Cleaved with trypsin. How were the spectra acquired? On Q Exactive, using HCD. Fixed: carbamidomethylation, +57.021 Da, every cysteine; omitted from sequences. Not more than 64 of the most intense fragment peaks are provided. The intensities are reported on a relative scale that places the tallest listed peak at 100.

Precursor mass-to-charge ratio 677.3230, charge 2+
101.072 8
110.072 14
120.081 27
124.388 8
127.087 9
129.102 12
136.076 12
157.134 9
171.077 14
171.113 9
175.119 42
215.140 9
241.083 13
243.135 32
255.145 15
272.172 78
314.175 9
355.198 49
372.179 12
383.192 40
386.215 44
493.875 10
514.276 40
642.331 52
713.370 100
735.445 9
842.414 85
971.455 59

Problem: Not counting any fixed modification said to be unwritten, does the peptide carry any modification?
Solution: Yep: cyclisation to pyroglutamate on the N-terminus.

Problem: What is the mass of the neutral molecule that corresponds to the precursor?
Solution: Subtract 1.00728 from the m/z and multiply the result by 2: 1352.631 Da.

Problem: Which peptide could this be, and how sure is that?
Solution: (pyro)-QSALEEAQQNPR
Match probability: 0.99
Next best: none found

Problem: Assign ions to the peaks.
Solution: 175.119 = y1 +R, 272.172 = y2 +P, 386.215 = y3 +N, 514.276 = y4 +Q, 642.331 = y5 +Q, 713.370 = y6 +A, 842.414 = y7 +E, 971.455 = y8 +E, 383.192 = b4, 255.145 = y2-NH3, 171.077 = a2, 355.198 = a4, 215.140 = int(LE-CO), 243.135 = int(LE), 372.179 = int(LEE), 101.072 = Imm-Q

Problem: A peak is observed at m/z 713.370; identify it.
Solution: The ion y6 accounts for m/z 713.370: the last 6 residues (AQQNPR), charge 1+.